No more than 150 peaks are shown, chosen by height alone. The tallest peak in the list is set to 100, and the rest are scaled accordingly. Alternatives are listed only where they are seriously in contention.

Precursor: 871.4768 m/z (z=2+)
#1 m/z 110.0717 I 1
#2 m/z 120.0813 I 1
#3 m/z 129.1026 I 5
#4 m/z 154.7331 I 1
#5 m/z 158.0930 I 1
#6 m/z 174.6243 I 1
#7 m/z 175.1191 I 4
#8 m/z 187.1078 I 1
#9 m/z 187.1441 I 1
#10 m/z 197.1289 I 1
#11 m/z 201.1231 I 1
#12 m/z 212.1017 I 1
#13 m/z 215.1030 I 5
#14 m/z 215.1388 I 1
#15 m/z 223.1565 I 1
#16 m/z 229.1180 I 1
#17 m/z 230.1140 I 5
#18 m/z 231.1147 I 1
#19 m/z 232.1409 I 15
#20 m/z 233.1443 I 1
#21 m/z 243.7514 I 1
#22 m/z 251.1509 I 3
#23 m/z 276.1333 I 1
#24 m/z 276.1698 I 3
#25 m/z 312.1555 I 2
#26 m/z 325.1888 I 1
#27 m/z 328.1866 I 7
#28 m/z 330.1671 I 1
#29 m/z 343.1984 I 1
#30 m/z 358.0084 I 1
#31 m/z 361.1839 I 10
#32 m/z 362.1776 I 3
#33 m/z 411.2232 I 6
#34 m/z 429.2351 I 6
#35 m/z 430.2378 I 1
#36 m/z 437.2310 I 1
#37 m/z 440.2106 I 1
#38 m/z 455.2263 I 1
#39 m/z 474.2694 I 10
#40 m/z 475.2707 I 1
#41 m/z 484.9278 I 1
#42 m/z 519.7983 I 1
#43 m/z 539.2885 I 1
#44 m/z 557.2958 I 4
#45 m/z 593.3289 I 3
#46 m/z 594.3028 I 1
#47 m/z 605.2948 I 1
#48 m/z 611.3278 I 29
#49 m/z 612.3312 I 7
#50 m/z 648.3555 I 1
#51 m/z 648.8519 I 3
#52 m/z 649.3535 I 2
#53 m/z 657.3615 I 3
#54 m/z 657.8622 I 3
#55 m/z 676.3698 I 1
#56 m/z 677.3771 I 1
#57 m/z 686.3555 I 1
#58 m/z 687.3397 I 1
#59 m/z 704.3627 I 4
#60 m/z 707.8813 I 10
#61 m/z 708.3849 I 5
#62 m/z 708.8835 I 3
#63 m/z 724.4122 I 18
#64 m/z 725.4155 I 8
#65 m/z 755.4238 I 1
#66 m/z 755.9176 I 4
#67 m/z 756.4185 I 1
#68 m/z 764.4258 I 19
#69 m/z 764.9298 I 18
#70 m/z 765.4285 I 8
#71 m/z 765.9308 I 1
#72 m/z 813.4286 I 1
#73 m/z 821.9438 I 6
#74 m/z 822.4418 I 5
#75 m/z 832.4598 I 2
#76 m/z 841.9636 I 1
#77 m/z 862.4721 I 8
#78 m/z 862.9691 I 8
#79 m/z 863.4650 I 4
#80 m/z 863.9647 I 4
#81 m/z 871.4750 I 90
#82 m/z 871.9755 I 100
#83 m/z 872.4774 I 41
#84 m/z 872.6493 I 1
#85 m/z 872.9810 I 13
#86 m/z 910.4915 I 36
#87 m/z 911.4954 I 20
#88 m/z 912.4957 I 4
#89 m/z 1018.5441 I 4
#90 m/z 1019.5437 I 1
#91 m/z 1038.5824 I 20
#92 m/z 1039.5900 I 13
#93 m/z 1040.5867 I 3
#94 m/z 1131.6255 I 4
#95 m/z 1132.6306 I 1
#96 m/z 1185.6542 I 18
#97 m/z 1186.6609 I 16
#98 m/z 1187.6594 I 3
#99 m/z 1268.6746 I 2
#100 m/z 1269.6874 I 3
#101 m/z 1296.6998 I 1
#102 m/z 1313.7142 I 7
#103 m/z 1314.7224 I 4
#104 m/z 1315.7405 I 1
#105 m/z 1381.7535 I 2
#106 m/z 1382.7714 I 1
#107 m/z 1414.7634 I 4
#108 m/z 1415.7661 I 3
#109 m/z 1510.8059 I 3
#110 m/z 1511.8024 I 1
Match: VDLTQFKWIHIEGR (confident, 99%)
Chemical formula: C81H124N22O21 | Mass error: +4.5 ppm | Protein: Ketohexokinase (KHK, P50053) | Residues whose order the peaks leave open: none
Peak identities: 871.98 precursor^2+ isotope, 871.48 precursor^2+, 872.48 precursor^2+ 2nd isotope, 910.49 y_7, 611.33 y_5, 1038.58 y_8, 911.50 y_7 isotope, 764.43 y_12^2+, 724.41 y_6, 764.93 y_12^2+ isotope, 1185.65 y_9, 1186.66 y_9 isotope, 232.14 y_2, 872.98 precursor^2+ 3rd isotope, 1039.59 y_8 isotope, 474.27 y_4, 707.88 y_11^2+, 361.18 y_3, 765.43 y_12^2+ 2nd isotope, 725.42 y_6 isotope, 862.97 precursor-18^2+ isotope, 862.47 precursor-18^2+, 1313.71 y_10, 328.19 b_3, 612.33 y_5 isotope, 429.24 b_4, 821.94 y_13^2+, 411.22 b_4-18, 230.11 internal TQ, 708.38 y_11^2+ isotope, 215.10 b_2, 822.44 y_13^2+ isotope, 1314.72 y_10 isotope, 175.12 y_1, 755.92 b_12^2+, 912.50 y_7 2nd isotope, 704.36 b_6, 1414.76 y_11, 557.30 b_5, 1018.54 b_8, 863.47 precursor-18^2+ 2nd isotope, 863.96 precursor-18^2+ 3rd isotope, 1131.63 b_9, 1040.59 y_8 2nd isotope, 1187.66 y_9 2nd isotope, 657.86 y_10^2+ isotope, 1415.77 y_11 isotope, 276.17 internal FK, 657.36 y_10^2+, 648.85 y_10-17^2+, 708.88 y_11^2+ 2nd isotope, 1510.81 b_12, 593.33 y_9^2+, 251.15 internal IH, 1269.69 b_10 isotope, 1268.67 b_10, 1381.75 b_11, 312.16 internal DLT-18, 832.46 b_7, 649.35 y_10-17^2+ isotope, 1132.63 b_9 isotope, 756.42 b_12^2+ isotope, 475.27 y_4 isotope, 1511.80 b_12 isotope, 215.14 internal LT, 648.36 y_10-18^2+, 687.34 b_6-17, 676.37 a_6, 1296.70 y_10-17, 1019.54 b_8 isotope, 212.10 internal TQ-18, 813.43 y_13-17^2+, 229.12 internal DL, 755.42 y_12-18^2+, 765.93 y_12^2+ 3rd isotope, 686.36 b_6-18, 325.19 internal LTQ-18, 594.30 y_5-17, 110.07 imm. H, 539.29 b_5-18, 677.38 a_6 isotope, 201.12 internal DL-28, 330.17 internal DLT, 233.14 y_2 isotope, 430.24 b_4 isotope, 343.20 internal LTQ, 197.13 internal LT-18, 437.23 internal WIH, 187.11 a_2, 187.14 internal LT-28, 276.13 internal QF, 519.80 y_8^2+, 223.16 internal IH-28, 120.08 imm. F, 158.09 y_1-17, 231.11 internal TQ isotope

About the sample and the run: Sample organism: Homo sapiens. Digested with trypsin. The spectra were recorded with HCD fragmentation.